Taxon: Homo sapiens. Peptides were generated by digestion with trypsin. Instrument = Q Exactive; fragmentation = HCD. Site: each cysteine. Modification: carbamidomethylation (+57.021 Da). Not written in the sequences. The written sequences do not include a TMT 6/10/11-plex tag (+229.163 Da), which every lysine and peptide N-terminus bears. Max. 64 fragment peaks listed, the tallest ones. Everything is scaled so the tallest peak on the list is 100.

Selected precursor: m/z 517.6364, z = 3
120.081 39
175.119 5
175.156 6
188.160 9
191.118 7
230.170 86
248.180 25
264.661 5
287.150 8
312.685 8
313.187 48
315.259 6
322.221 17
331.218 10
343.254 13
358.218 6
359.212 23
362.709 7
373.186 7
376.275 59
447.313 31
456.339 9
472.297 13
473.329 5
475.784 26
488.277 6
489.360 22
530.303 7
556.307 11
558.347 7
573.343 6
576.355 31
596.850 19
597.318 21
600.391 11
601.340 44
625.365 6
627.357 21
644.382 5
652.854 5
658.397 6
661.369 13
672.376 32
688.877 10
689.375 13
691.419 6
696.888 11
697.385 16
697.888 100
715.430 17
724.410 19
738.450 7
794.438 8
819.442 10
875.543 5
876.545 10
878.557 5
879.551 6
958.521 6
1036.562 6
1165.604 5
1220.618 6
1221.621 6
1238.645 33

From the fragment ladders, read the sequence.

The precursor is at m/z 517.6364, its charge is 3+, and its neutral mass is 1549.887 Da.

Take water plus a proton (19.018) as the start and read the y series from the C-terminus:
y1 376.275: +357.257 = K(+229.16)
y2 447.313: +71.038 = A
y3 576.355: +129.042 = E
Between the last y ion and the whole peptide (MH+): 974.54 = a stretch that the mass alone does not identify

Reading the b ions from the N-terminus, with a proton (1.007) as the start:
b1 359.212: +358.205 = E with the terminal +229.16
b2 472.297: +113.085 = L/I
b3 601.340: +129.043 = E
b4 672.376: +71.036 = A
b5 819.442: +147.066 = F

From b 819.442, y 576.355 and the neutral mass: 156.10 = R

matched_peptide = ELEAFREAK; calculated_mass = 1549.887 Da. The mass differences alone cannot distinguish L from I.

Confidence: 99%
Matched peaks: 120.081 -> imm. F; 230.170 -> whole tag; 331.218 -> a1; 358.218 -> y4-17(2+); 359.212 -> b1; 376.275 -> y1; 447.313 -> y2; 472.297 -> b2; 475.784 -> y6(2+); 488.277 -> b6(2+); 558.347 -> y3-18; 573.343 -> a3; 576.355 -> y3; 596.850 -> y8(2+); 601.340 -> b3; 644.382 -> a4; 672.376 -> b4; 715.430 -> y4-17; 819.442 -> b5; 958.521 -> b6-17